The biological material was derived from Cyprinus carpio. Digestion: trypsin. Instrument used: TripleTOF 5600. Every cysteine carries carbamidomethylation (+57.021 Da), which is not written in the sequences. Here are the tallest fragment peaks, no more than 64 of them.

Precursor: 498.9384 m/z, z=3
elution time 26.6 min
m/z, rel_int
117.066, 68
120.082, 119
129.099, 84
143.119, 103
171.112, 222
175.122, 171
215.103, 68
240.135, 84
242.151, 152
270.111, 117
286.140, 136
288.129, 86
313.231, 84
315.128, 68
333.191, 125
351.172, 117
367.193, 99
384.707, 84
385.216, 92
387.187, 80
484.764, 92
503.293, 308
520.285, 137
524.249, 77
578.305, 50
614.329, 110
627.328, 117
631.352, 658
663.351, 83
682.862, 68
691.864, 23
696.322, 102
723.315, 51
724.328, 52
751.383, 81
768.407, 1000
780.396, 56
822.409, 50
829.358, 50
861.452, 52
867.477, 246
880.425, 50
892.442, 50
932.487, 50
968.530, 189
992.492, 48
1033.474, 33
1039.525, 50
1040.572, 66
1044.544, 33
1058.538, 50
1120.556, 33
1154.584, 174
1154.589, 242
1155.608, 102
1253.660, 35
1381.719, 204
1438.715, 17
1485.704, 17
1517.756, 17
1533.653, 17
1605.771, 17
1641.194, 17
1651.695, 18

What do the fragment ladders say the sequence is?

A neutral mass of 1493.793 Da follows from the precursor at m/z 498.9384 with charge 3+.

y series from the C-terminal end, starting value H2O + H+ (19.018):
y1 175.122: +156.104 = R
y3 333.191: +158.069 = maybe A + S, or G + T; order not shown
y5 503.293: +170.102 = maybe A + V, or G + L/I; order not shown
y6 631.352: +128.059 = Q
y7 768.407: +137.055 = H
y8 867.477: +99.070 = V
y9 968.530: +101.053 = T
y11 1154.589: +186.059 = maybe A + D, or E + G; order not shown
y12 1253.660: +99.071 = V
y(n) 1381.719: +128.059 = maybe Q, or A + G; order not shown
Last y ion to MH+: 113.08 = L/I

b ladder, starting at 1.007 for a proton, read from the N-terminus:
b2 171.112: +170.105 = maybe A + V, or G + L/I; order not shown
b3 242.151: +71.039 = A

Across the two ladders, b 171.112 to the complement of y 1381.719: 57.02 = G

From these steps alone: LGAV<gap 186.059>TVHQ<gap 170.102><gap 158.069>R. Leu and Ile weigh the same, so both are written L.

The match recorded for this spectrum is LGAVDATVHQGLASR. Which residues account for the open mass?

DA weighs 186.064, for the gap of 186.059.
GL weighs 170.106, for the gap of 170.102.
AS weighs 158.069, for the gap of 158.069.
Whole peptide: calculated 1493.795 Da, measured 1493.793.

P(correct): 99%
Fragment annotation:
143.12,a2
171.11,b2
175.12,y1
215.10,internal-VD
242.15,b3
286.14,internal-AVD
333.19,y3
384.71,y7²⁺
387.19,internal-VDAT
484.76,y9²⁺
503.29,y5
520.29,y10²⁺
614.33,y6-NH3
627.33,y12²⁺
631.35,y6
682.86,y14-NH3²⁺
751.38,y7-NH3
768.41,y7
867.48,y8
968.53,y9
1154.59,y11
1253.66,y12
1381.72,y14